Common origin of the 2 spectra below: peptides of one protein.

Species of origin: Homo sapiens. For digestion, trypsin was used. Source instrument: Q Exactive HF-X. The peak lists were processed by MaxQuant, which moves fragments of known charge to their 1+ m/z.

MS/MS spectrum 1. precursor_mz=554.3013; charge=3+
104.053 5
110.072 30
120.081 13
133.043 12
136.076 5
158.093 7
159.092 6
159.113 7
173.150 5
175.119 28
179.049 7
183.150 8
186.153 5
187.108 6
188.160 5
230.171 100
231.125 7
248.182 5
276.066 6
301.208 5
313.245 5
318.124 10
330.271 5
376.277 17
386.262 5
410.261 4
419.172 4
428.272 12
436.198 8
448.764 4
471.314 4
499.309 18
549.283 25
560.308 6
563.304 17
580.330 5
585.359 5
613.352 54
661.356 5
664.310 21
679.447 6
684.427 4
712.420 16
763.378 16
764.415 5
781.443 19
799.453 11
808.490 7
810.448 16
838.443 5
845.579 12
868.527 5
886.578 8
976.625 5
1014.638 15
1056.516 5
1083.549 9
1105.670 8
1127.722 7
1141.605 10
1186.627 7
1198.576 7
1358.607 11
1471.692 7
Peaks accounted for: y1 = 175.119, y3 = 436.198, y4 = 549.283, y5 = 664.310, y6 = 763.378, b2 = 428.272, b3 = 499.309, b4 = 613.352, b5 = 712.420, b6 = 799.453, y1-NH3 = 158.093, y2-NH3 = 318.124, y3-NH3 = 419.172, b2-H2O = 410.261, b6-H2O = 781.443, a3 = 471.314, a4 = 585.359, a5 = 684.427, C(cam) immonium = 133.043, cleaved tag = 230.171
First choice: [TMT6plex]-PTANVSVVDLTC[Carbamidomethyl]R
Confidence in the match: 99%
Close rivals: none close

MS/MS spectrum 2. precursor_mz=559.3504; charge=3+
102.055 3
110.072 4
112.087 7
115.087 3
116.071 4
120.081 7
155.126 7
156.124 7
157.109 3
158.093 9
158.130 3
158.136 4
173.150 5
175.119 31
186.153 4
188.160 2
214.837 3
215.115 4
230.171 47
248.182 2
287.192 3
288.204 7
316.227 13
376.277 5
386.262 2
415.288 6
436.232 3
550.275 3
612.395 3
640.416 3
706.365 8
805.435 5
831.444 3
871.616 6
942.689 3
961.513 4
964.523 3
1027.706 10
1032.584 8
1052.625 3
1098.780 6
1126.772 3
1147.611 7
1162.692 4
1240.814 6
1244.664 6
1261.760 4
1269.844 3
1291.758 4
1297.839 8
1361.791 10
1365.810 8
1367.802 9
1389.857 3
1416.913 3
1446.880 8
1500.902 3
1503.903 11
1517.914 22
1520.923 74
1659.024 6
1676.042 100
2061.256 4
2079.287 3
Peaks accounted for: y1 = 175.119, y4 = 436.232, y5 = 550.275, y7 = 706.365, y8 = 805.435, y9 = 1162.692, y10 = 1261.760, b2 = 415.288, b4 = 871.616, b6 = 1027.706, b7 = 1126.772, b8 = 1240.814, b9 = 1297.839, y1-H2O = 157.109, y1-NH3 = 158.093, y2-NH3 = 215.115, b8-NH3^2+ = 612.395, b9-H2O^2+ = 640.416, a7 = 1098.780, a9 = 1269.844, prec = 1676.042, R-NH3 immonium = 112.087, F immonium = 120.081, cleaved tag = 230.171
First choice: GK[TMT6plex]VK[TMT6plex]VGVNGFGR
Confidence in the match: 99%
Close rivals: none close

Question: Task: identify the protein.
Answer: Glyceraldehyde-3-phosphate dehydrogenase (GAPDH, P04406).

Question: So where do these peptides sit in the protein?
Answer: GKVKVGVNGFGR (2-13), PTANVSVVDLTCR (236-248).

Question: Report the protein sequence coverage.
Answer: covered=25; length=335 residues; coverage=7%